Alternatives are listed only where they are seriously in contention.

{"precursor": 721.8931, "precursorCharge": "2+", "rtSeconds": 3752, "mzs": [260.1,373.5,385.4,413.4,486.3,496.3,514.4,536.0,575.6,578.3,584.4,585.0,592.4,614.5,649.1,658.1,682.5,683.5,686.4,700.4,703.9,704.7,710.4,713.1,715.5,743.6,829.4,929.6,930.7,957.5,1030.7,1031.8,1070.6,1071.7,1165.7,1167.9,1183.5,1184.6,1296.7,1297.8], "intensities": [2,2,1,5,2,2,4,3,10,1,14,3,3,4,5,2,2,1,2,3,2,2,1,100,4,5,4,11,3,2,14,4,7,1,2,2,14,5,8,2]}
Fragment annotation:
- y(2)+ +LK, 260.1
- y(5)+ +QLI, 614.5
- y(6)+ +E, 743.6
- y(7)+ +W, 929.6
- y(8)+ +T, 1030.7
- y(9)++ +H, 584.4
- y(10)++ +F, 658.1
- y(11)++ +G, 686.4
- b(4)+, 413.4
- b(5)+ +T, 514.4
- b(6)+ +W, 700.4
- b(7)+ +E, 829.4
- b(8)+ +Q, 957.5
- b(9)+ +L, 1070.6
- b(10)+ +I, 1183.5
- b(10)++, 592.4
- b(11)+ +L, 1296.7
- y(9)-H2O++, 575.6
- b(5)-H2O+, 496.3
- b(6)-H2O+, 682.5
- b(10)-H2O+, 1165.7
- prec-H2O++, 713.1
- y(7)+ 13C, 930.7
- y(8)+ 13C, 1031.8
- b(9)+ 13C, 1071.7
- b(10)+ 13C, 1184.6
Call: AGFHTWEQLILK
Probability correct: 99%
Monoisotopic mass: 1441.7718 Da | Error: -0.1 ppm | Intensity explained: 88% | Cleavages seen: 11 of 11 | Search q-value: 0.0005 | Measured neutral mass: 1441.772 Da | Residues the ladder does not order: none

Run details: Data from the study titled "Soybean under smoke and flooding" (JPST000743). Sample conditions: organism: Glycine max. The proteins had been digested by trypsin. Note that the instrument was LTQ Orbitrap. Low-resolution MS/MS; allow 0.5 m/z on fragment masses.